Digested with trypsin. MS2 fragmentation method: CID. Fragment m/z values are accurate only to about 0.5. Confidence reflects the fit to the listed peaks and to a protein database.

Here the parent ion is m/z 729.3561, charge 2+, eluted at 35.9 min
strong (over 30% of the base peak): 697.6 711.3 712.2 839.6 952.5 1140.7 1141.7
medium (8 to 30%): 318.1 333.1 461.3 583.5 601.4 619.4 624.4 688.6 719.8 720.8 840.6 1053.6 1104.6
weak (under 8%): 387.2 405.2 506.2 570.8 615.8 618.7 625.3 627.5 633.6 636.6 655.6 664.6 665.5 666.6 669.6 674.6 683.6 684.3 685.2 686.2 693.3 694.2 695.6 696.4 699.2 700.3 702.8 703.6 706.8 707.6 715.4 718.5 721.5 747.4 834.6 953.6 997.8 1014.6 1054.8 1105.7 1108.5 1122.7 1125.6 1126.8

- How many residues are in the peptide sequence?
  The peptide has 13 residues.

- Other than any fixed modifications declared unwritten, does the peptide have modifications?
  Yes; oxidation on M1.

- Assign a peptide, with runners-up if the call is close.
  M(+15.99)GISTLQSYQSAR
Confidence: confident, 99%

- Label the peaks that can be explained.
  m/z 318.1: b(3)
m/z 333.1: y(3)
m/z 387.2: b(4)-H2O
m/z 405.2: b(4)
m/z 461.3: y(4)
m/z 506.2: b(5)
m/z 570.8: y(10)²⁺
m/z 601.4: b(6)-H2O
m/z 619.4: b(6)
m/z 624.4: y(5)
m/z 625.3: y(5)+i
m/z 711.3: y(6)
m/z 712.2: y(6)+i
m/z 747.4: b(7)
m/z 839.6: y(7)
m/z 840.6: y(7)+i
m/z 952.5: y(8)
m/z 953.6: y(8)+i
m/z 1053.6: y(9)
m/z 1108.5: b(10)-NH3
m/z 1122.7: y(10)-H2O
m/z 1125.6: b(10)
m/z 1140.7: y(10)
m/z 1141.7: y(10)+i